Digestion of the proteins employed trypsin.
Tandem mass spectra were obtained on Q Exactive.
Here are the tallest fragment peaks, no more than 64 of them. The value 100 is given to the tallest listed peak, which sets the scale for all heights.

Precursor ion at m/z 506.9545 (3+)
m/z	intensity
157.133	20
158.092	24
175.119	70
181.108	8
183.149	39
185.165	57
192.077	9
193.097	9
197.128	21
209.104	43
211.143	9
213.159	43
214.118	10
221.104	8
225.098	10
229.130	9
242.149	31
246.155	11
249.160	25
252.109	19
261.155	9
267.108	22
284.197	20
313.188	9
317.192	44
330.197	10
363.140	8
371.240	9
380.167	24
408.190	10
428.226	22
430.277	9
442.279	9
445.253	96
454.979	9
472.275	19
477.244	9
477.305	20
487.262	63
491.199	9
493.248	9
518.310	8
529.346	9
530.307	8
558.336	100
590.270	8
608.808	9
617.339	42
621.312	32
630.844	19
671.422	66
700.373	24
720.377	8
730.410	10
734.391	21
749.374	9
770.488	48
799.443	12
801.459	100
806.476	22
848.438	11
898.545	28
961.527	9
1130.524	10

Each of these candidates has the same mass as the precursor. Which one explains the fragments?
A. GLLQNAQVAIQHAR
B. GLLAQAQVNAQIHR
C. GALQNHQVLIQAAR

GALQNHQVLIQAAR, candidate C.

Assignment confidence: 0.99
Ion assignments:
175.12,y1
246.16,y2
317.19,y3
445.25,y4
558.34,y5
671.42,y6
770.49,y7
898.55,y8
518.31,y9++
242.15,b3
621.31,b6
749.37,b7
848.44,b8
961.53,b9
158.09,y1-NH3
229.13,y2-NH3
428.23,y4-NH3
630.84,y11-NH3++
252.11,internal-NH
313.19,internal-ALQ
380.17,internal-QNH
Apparently also in the isolation window: LVALSAGVQR (2+), giving b2 213.16, b3 284.20, y5 530.31, y6 617.34, y8 801.46